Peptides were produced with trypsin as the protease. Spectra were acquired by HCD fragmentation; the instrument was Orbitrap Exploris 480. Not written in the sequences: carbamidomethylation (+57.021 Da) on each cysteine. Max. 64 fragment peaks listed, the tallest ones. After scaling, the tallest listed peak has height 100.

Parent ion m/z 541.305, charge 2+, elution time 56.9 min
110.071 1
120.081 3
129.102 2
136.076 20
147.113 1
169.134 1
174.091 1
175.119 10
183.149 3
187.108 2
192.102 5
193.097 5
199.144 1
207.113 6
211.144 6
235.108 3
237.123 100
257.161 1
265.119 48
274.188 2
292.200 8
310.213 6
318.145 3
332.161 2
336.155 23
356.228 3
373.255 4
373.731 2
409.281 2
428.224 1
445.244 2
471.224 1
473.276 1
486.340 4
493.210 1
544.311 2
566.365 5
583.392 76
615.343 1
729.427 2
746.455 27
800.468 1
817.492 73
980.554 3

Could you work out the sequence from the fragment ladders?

A precursor at m/z 541.305 with charge 2+ means a neutral mass of 1080.595 Da.

y series from the C-terminal end, starting value H2O + H+ (19.018):
y1 175.119: +156.101 = R
y2 274.188: +99.069 = V
y3 373.255: +99.067 = V
y4 486.340: +113.085 = L/I
y5 583.392: +97.052 = P
y6 746.455: +163.063 = Y
y7 817.492: +71.037 = A
y8 980.554: +163.062 = Y
From: last y ion; to: whole peptide (MH+); difference: 101.05 = T

b series, N-terminal residue first, counted from a proton (1.007):
b2 265.119: +264.112 = a gap that could be T + Y
b3 336.155: +71.036 = A

The match is TYAYPIVVR (calculated mass 1080.597 Da). The masses do not tell L from I, so that choice is not read from the ladders.

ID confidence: 0.99
Fragment assignments:
175.119	y1
274.188	y2
373.255	y3
486.340	y4
583.392	y5
292.200	y5^2
746.455	y6
373.731	y6^2
817.492	y7
980.554	y8
265.119	b2
336.155	b3
257.161	y2-NH3
356.228	y3-NH3
566.365	y5-NH3
729.427	y6-NH3
800.468	y7-NH3
318.145	b3-H2O
237.123	a2
183.149	int. PI-CO
199.144	int. VV
207.113	int. YA-CO
211.144	int. PI
235.108	int. YA
310.213	int. PIV
332.161	int. AYP
409.281	int. PIVV
445.244	int. AYPI
473.276	int. YPIV
136.076	immonium Y